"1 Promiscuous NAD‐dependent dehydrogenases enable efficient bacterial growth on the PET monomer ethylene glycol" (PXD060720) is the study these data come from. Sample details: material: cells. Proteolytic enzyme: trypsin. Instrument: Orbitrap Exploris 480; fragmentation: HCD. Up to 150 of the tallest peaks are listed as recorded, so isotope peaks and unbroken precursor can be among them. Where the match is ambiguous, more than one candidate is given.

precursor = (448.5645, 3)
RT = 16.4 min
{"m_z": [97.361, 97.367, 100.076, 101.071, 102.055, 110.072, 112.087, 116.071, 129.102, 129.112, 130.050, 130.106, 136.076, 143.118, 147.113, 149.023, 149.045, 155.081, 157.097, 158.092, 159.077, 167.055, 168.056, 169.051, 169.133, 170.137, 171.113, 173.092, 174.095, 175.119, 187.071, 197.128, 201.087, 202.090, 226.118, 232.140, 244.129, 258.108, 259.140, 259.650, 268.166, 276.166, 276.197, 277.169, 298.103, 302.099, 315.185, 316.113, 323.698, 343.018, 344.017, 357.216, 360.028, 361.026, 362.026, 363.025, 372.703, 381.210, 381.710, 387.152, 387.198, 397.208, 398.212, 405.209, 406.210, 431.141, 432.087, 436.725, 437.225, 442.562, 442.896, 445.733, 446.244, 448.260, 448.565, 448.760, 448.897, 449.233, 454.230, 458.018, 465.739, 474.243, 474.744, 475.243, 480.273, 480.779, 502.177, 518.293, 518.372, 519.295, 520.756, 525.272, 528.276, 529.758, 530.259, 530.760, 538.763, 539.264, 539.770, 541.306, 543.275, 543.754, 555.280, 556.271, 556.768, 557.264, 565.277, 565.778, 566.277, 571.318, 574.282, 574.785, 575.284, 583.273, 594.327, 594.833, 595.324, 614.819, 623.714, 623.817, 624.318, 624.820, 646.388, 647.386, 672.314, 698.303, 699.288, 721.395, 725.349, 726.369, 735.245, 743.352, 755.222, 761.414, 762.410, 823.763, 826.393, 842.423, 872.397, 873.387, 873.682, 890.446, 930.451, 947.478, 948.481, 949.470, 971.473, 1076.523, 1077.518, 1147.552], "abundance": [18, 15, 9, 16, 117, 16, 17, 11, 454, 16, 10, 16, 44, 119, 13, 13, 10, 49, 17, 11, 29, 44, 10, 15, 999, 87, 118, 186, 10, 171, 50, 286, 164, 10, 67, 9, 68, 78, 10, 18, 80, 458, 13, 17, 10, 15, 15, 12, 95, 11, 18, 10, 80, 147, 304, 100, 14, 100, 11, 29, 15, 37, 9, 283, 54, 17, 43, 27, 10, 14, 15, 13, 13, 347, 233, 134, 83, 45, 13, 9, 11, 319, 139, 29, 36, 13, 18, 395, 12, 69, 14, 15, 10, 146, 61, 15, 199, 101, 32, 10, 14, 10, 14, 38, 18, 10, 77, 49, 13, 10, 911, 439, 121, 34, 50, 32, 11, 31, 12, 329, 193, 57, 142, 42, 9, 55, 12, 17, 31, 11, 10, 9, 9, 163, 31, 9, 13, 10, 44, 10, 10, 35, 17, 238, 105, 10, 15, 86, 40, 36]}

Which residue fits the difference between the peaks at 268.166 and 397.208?
The gap amounts to 129.042; the matching residue is glutamate (E) at residue mass 129.043.

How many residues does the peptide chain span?
12 residues in total.

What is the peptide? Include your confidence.
1) PVAEGEDKLETR, 0.99

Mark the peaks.
169.133 a2, 574.282 y10(2+), 276.166 y2, 574.785 y10(2+) isotope, 518.293 y4, 623.817 y11(2+), 474.243 y8(2+), 197.128 b2, 405.209 y3, 947.478 y8, 448.565 precursor(3+), 538.763 y9(2+), 624.318 y11(2+) isotope, 173.092 AE-28 internal, 175.119 y1, 201.087 AE internal, 761.414 y6, 529.758 y9-18(2+), 646.388 y5, 474.744 y8(2+) isotope, 575.284 y10(2+) 2nd isotope, 143.118 VA-28 internal, 171.113 VA internal, 102.055 imm. E, 948.481 y8 isotope, 539.264 y9(2+) isotope, 381.210 y6(2+), 323.698 y5(2+), 170.137 a2 isotope, 1076.523 y9, 448.897 precursor(3+) isotope, 268.166 b3, 258.108 AEG internal, 565.277 y10-18(2+), 519.295 y4 isotope, 244.129 DK internal, 530.259 y9-18(2+) isotope, 624.820 y11(2+) 2nd isotope, 698.303 b7, 406.210 y3 isotope, 187.071 EG internal, 565.778 y10-18(2+) isotope, 449.233 precursor(3+) 2nd isotope, 647.386 y5 isotope, 1077.518 y9 isotope, 397.208 b4, 1147.552 y10, 583.273 b6, 539.770 y9(2+) 2nd isotope, 159.077 EG-28 internal, 475.243 y8(2+) 2nd isotope, 387.152 AEGE internal, 436.725 y7-18(2+), 259.650 y4(2+), 930.451 y8-17, 277.169 y2 isotope, 431.141 EGED internal, 112.087 imm. R-17, 129.112 imm. R, 315.185 y5-17(2+), 302.099 GED internal, 442.896 precursor-18(3+) isotope, 530.760 y9-18(2+) 2nd isotope, 387.198 y3-18, 442.562 precursor-18(3+), 555.280 a6, 454.230 b5, 445.733 y7(2+), 566.277 y10-18(2+) 2nd isotope, 826.393 b8, 316.113 EGE internal, 158.092 y1-17, 381.710 y6(2+) isotope, 298.103 EGE-18 internal, 437.225 y7-18(2+) isotope, 259.140 y2-17, 202.090 AE internal isotope, 357.216 DKL internal, 174.095 AE-28 internal isotope, 398.212 b4 isotope

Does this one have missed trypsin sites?
Yes, 1; the enzyme did not cut after K8.